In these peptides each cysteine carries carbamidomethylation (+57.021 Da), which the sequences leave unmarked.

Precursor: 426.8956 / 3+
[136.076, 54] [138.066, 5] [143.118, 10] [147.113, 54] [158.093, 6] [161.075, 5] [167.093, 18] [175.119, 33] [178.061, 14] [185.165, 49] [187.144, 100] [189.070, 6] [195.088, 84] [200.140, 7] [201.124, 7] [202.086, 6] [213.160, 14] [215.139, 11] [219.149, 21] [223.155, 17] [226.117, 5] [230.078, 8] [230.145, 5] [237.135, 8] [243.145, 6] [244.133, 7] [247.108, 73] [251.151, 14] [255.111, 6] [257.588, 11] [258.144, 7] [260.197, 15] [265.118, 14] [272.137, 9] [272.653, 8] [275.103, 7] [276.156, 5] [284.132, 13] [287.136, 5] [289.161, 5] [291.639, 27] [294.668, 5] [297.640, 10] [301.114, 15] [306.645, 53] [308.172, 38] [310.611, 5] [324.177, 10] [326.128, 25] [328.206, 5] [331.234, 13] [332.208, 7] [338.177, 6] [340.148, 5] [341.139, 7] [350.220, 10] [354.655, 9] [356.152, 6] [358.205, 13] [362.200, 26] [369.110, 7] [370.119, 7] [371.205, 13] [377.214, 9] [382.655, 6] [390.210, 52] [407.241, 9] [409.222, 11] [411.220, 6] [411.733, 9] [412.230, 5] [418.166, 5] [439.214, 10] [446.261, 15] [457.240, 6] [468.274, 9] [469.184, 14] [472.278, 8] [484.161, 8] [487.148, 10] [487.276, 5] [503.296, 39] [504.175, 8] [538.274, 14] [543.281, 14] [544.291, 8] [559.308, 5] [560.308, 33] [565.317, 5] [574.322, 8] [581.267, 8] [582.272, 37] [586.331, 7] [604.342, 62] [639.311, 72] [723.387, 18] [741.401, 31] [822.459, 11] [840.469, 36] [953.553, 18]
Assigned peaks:
158.093,y1-NH3
161.075,a2
175.119,y1
189.070,b2
243.145,y4-H2O++
272.137,y2-NH3
289.161,y2
308.172,internal GHI
326.128,b3
338.177,b6++
350.220,internal HIV
362.200,y6-H2O++
371.205,y6++
390.210,y3
407.241,internal GHIV
411.220,a4
411.733,y7-H2O++
412.230,y7-NH3++
439.214,b4
468.274,y8-H2O++
487.276,internal HIVH
503.296,y4
565.317,y10-H2O++
574.322,y10++
586.331,y5-H2O
604.342,y5
723.387,y6-H2O
741.401,y6
822.459,y7-H2O
840.469,y7
953.553,y8
Rank 1: MGHIVHTLTNR - 99%
Chemical formula: C54H91N19O15S; Theoretical neutral mass: 1277.6663 Da; Error: -1.0 ppm; Share of listed intensity explained: 31%; Cleavages seen: 10 of 10; Protein: 1,4-alpha-glucan branching enzyme (A0A8R2GAR6); Protein positions: 442-452; Protein's organism: Bombyx mori

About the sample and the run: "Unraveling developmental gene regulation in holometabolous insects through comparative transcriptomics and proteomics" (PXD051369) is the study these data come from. Source species: Bombyx mori. Recorded for this sample: material: whole animal; time: egg, freshly laid (white); stage: egg. Proteolysis was carried out with trypsin. MS2 spectra: HCD, acquired on Orbitrap Exploris 480.